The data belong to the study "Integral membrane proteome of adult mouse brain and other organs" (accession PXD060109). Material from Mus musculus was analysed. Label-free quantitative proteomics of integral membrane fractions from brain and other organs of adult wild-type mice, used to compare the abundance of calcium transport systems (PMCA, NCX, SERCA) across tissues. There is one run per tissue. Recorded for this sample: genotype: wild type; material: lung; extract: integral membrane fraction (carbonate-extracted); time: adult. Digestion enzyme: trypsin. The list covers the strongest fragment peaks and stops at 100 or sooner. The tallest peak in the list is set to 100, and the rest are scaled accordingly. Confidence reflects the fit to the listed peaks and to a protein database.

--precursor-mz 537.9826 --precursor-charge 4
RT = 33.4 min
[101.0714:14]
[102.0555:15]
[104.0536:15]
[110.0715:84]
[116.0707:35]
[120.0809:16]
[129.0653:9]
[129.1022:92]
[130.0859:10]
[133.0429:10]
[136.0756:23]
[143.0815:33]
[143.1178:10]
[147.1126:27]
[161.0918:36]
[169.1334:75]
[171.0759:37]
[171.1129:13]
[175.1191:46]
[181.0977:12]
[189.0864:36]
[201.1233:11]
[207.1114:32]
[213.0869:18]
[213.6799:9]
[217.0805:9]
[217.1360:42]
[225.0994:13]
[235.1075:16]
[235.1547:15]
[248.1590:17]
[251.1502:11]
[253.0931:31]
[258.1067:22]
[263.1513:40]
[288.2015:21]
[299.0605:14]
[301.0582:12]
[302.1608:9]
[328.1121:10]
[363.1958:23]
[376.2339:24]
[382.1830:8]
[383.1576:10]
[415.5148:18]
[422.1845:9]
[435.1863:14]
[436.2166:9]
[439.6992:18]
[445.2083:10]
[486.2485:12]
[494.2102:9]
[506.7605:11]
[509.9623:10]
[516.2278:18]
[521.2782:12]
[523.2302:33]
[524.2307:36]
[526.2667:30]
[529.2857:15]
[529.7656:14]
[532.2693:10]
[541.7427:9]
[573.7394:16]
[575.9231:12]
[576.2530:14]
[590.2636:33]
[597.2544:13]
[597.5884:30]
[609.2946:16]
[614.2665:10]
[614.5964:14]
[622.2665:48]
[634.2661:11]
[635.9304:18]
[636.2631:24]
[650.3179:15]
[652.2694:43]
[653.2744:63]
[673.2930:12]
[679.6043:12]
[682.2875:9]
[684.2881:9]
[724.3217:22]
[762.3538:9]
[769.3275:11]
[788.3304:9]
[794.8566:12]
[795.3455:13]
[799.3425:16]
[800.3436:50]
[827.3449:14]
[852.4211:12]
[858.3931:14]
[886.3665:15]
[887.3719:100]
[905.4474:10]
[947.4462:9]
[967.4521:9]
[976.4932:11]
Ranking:
1. LMDHGQSHPDDKDM(ox)YSTR (almost certain, 99%)
Mods: oxidation on M14
Formula: C87H133N27O33S2
Precursor mass error: +0.6 ppm
Share of listed intensity explained: 25%
Backbone bonds with an ion: 11 of 17
Source protein: MICOS complex subunit Mic27 (Apool, Q78IK4)
Location: 247-264
Species: Mus musculus
Ions assigned:
imm. Q: 101.07
imm. M: 104.05
imm. H: 110.07
imm. Y: 136.08
y1: 175.12
a2: 217.14
y3: 363.20
y8++: 516.23
y4: 526.27
y9-CH4SO++: 541.74
y9++: 573.74
y10-CH4SO++: 590.26
y15+++: 597.25
y5-CH4SO: 609.29
y10++: 622.27
y5: 673.29
b6: 682.29
y6-CH4SO: 724.32
b7: 769.33
y6: 788.33
y7-CH4SO: 852.42
y15-H2O++: 886.37
y8-CH4SO: 967.45
Apparently also in the isolation window: STSFETC(cam)SR (2+), giving b2 189.09, y3 422.18, y4 523.23, y5 652.27, b6 653.27, y6 799.34